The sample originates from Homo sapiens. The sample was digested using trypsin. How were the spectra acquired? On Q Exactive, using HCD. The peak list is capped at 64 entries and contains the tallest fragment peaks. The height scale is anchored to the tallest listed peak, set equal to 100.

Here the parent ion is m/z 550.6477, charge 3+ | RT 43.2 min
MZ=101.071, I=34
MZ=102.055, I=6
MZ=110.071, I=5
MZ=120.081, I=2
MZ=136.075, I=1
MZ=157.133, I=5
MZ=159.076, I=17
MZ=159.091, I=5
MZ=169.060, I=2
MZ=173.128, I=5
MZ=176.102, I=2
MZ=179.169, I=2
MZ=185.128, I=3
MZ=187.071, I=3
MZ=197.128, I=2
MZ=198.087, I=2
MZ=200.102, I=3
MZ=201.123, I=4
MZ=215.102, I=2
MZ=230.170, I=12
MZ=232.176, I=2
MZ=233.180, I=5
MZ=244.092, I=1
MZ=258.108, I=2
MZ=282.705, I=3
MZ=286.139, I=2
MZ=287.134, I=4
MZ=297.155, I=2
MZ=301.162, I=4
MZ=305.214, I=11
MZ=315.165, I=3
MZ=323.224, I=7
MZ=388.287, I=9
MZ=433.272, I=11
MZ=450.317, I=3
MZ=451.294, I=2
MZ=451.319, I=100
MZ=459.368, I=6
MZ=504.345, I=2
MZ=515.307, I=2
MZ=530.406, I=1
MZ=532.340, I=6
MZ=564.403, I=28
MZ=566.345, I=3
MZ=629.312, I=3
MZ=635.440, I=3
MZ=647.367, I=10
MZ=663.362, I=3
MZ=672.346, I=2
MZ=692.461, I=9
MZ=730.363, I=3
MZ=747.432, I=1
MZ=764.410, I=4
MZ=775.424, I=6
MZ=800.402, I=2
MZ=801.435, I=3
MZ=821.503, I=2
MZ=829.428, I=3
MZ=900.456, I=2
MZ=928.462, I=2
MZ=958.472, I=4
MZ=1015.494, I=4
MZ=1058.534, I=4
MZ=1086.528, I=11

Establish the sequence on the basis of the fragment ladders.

A precursor at m/z 550.6477 with charge 3+ means a neutral mass of 1648.921 Da.

y series, read from the C-terminus, starting from water plus a proton (19.018):
y1 451.319: +432.301 = K(+304.21)
y2 564.403: +113.084 = L/I
y3 635.440: +71.037 = A
y4 692.461: +57.021 = G
y5 821.503: +129.042 = E
Going from the last y ion to the whole peptide (MH+): 828.43 = an unread stretch

Beginning at a proton (1.007), read the b ions from the N-terminus:
b2 159.076: +158.069 = a gap, perhaps A + S, or G + T
b3 287.134: +128.058 = Q
b5 629.312: +342.178 = a gap, perhaps R + W
b6 730.363: +101.051 = T
b7 829.428: +99.065 = V
b8 958.472: +129.044 = E
b9 1015.494: +57.022 = G
b10 1086.528: +71.034 = A
(MH+ - H2O) less the final b ion: 545.39 = a gap, perhaps K(+304.21) + L/I

So far the sequence reads [gap 158.069]Q[gap 342.178]TVEGALK[+304.2071], with masses in place of the unread parts. Mass does not tell L from I, so L stands for either.

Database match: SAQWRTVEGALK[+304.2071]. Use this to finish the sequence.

- SA: calculated 158.069, observed 158.069
- WR: calculated 342.180, observed 342.178
Whole peptide: calculated 1648.922 Da, measured 1648.921.

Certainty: 99%
Fragment annotation:
| m/z | ion |
|---|---|
| 101.07 | imm. Q |
| 102.06 | imm. E |
| 157.13 | AL-CO internal |
| 159.08 | b2 |
| 159.09 | imm. W |
| 169.06 | EG-H2O internal |
| 173.13 | TV-CO internal |
| 185.13 | AL internal |
| 187.07 | EG internal |
| 200.10 | AQ internal |
| 201.12 | TV internal |
| 258.11 | EGA internal |
| 282.71 | y2²⁺ |
| 286.14 | VEG internal |
| 287.13 | b3 |
| 305.21 | cleaved tag |
| 451.32 | y1 |
| 564.40 | y2 |
| 629.31 | b5 |
| 635.44 | y3 |
| 692.46 | y4 |
| 730.36 | b6 |
| 801.44 | a7 |
| 821.50 | y5 |
| 829.43 | b7 |
| 958.47 | b8 |
| 1015.49 | b9 |
| 1058.53 | a10 |
| 1086.53 | b10 |